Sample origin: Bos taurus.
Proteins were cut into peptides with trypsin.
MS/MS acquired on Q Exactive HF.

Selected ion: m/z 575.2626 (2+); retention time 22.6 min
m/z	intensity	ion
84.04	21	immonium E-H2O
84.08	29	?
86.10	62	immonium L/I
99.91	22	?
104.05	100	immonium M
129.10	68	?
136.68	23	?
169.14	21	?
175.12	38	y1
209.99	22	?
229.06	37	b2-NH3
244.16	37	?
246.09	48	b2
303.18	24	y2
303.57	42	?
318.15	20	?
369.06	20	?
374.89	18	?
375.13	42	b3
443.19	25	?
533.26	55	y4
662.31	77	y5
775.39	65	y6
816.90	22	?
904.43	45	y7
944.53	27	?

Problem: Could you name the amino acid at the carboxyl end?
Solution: Arginine, written R.

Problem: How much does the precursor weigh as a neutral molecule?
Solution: Evaluating 2 × (m/z − 1.00728) gives 1148.511 Da.

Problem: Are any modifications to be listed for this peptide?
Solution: No modifications to list.

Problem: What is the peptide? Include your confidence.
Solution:
1. MNELETEQR, probability 99%

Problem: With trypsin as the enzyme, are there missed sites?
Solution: Zero.